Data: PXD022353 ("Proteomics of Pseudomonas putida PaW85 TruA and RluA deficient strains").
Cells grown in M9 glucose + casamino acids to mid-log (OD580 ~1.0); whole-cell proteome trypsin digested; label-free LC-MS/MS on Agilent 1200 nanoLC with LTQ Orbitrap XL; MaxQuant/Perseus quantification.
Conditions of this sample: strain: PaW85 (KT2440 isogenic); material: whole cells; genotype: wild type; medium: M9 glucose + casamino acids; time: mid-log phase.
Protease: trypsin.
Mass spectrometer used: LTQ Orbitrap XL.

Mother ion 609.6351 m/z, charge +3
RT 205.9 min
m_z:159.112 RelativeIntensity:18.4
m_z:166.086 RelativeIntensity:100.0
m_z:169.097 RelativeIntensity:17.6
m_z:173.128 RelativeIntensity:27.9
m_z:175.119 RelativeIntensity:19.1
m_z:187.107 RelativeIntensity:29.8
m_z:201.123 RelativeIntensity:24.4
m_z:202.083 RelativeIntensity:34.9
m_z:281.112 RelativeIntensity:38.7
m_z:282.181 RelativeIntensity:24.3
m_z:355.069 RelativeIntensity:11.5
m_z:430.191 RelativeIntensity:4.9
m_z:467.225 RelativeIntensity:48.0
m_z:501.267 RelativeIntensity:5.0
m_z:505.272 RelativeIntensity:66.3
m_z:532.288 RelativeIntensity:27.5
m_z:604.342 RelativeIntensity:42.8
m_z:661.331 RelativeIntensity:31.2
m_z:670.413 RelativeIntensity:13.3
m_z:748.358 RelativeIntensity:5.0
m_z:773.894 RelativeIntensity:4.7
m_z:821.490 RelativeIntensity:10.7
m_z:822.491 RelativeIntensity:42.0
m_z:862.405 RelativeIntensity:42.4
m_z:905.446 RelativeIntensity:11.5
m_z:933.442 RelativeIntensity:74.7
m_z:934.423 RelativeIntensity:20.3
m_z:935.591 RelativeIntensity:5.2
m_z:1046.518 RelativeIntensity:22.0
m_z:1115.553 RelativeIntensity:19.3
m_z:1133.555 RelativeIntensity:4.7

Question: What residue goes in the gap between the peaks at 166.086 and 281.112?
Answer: It works out to 115.026, which fits aspartate (D) (residue mass 115.027).

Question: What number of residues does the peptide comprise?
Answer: Peptide length = 16 residues.

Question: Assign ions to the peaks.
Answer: [(166.09, "y1+ +F"), (281.11, "y2+ +D"), (532.29, "b4+"), (661.33, "b5+ +E"), (748.36, "b6+ +S"), (862.41, "b7+ +N"), (933.44, "b8+ +A"), (467.23, "b8++"), (1046.52, "b9+ +L"), (1133.56, "b10+ +S"), (773.89, "b14++"), (1115.55, "b10-H2O+"), (905.45, "a8+"), (159.11, "internal-SV-CO"), (169.10, "internal-SV-H2O"), (173.13, "internal-LS-CO"), (187.11, "internal-SV"), (201.12, "internal-LS"), (202.08, "internal-SN"), (430.19, "internal-SNLD")]

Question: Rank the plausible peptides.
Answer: RDFIESNALSVSNLDF
Estimated probability: 99%